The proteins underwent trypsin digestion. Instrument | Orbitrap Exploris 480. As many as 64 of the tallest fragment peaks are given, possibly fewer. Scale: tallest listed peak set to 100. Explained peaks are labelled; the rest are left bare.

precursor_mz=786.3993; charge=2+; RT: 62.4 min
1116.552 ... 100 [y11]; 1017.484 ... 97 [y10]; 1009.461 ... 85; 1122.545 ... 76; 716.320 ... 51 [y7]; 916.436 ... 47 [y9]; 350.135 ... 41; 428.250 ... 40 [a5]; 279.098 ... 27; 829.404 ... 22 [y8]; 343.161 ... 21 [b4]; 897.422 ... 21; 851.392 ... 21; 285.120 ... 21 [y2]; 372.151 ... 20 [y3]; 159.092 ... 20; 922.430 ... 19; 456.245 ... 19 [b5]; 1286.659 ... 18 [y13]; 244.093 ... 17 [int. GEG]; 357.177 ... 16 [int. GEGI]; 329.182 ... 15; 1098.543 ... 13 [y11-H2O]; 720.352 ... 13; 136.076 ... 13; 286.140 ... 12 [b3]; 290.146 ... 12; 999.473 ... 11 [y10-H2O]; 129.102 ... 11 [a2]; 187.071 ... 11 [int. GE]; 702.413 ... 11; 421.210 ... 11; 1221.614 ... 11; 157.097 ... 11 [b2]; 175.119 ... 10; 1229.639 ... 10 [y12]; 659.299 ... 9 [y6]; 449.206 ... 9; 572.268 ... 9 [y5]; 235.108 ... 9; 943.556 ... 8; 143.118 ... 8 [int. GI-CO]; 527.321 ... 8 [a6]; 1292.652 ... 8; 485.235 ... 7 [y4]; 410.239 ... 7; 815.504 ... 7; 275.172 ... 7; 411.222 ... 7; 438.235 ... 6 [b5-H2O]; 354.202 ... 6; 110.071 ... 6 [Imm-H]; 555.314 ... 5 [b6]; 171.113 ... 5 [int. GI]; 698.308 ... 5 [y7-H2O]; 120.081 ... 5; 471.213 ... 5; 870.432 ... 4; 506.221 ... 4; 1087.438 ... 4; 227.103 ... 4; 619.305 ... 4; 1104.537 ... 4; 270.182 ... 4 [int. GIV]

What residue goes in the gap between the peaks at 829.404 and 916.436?
gap=87.032; residue=serine (S); residue mass=87.032

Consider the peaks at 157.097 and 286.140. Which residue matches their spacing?
Delta = 129.043; match: glutamate (E) (residue mass 129.043).

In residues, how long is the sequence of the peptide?
Its length is 16 residues.

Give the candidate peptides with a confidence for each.
VGEGIVTSIGSSLSHE
ID confidence: confident

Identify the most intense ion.
m/z 1116.552: y11, the last 11 residues (VTSIGSSLSHE), charge 1+.

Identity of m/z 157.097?
You are looking at b2 at m/z 157.097, which corresponds to the first 2 residues (VG), charge 1+.